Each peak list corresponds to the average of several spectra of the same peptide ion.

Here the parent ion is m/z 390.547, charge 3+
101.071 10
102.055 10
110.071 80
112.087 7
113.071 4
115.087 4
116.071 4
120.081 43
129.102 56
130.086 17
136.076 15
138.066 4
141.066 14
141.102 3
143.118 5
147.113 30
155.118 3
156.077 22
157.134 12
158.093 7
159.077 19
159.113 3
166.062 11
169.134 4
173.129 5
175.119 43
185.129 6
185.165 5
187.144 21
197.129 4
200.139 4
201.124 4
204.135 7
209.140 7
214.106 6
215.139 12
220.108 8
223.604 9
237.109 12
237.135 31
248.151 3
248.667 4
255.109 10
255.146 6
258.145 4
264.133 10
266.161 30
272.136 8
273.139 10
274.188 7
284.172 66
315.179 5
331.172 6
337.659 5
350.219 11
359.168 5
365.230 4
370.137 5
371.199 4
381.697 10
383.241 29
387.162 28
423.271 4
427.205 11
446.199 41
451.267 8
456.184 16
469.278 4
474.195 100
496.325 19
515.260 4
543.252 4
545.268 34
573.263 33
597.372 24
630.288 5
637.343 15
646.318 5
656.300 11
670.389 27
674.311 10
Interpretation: DRDSVTLVHK (almost certain, 99%)
Modifications: none | Chemical formula: C49H84N16O17 | Calculated mass: 1168.6200 Da | Protein match: Isocitrate dehydrogenase [NADP] (icd, P08200) | Order taken from the database: D1-R2
Fragment assignments: b4 (474.195), imm. H (110.071), y2 (284.172), y1-H2O (129.102), a4 (446.199), a5 (545.268), b5 (573.263), internal VH (237.135), y2-H2O (266.161), y1 (147.113), y3 (383.241), b3 (387.162), y5 (597.372), internal TL-CO (187.144), y4 (496.325), y1-NH3 (130.086), b4-H2O (456.184), internal TL (215.139), internal LVH (350.219), b6-H2O (656.300), b6 (674.311), b2-NH3 (255.109), internal TLVH (451.267), b2 (272.136), internal VH-CO (209.140), imm. R-NH3 (112.087), a6 (646.318), b6(2+) (337.659), a3 (359.168), internal VT-CO (173.129), b3-NH3 (370.137), y3-H2O (365.230), internal TL-H2O (197.129), internal VT (201.124), y4(2+) (248.667)

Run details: The sample was taken from Escherichia coli. Peptide fragmentation: HCD.